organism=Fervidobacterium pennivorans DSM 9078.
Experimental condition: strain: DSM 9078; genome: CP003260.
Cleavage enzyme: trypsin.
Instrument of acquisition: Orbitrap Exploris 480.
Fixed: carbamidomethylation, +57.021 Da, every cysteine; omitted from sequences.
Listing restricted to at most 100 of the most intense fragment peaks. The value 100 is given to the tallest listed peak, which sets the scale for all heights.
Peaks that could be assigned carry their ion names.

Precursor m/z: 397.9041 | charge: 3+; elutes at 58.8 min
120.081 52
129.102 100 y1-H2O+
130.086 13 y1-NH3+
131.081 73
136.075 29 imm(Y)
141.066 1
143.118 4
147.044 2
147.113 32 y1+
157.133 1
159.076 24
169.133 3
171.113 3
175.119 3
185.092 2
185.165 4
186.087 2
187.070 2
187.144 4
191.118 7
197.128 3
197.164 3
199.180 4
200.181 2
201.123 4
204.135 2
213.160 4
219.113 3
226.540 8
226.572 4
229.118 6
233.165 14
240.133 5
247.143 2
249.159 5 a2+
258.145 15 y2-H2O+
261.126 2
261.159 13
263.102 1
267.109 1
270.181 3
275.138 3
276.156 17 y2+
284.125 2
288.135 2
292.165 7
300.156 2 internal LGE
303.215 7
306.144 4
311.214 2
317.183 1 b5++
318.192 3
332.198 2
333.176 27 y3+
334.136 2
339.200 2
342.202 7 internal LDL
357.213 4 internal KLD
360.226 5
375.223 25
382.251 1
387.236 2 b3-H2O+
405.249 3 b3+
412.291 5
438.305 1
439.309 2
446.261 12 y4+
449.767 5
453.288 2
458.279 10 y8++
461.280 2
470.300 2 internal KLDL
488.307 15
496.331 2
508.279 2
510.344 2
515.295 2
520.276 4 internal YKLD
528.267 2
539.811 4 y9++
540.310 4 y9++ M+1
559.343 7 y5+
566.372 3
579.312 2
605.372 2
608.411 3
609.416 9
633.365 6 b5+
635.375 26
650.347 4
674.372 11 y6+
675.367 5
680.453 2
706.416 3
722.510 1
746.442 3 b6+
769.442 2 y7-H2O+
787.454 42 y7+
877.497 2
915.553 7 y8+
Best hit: IYKLDLLGEK (99%)
Mods: none
Explained intensity: 46%
Cleavages seen: 9 of 9
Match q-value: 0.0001
Precursor neutral mass: 1190.690 Da
Order taken from the database: none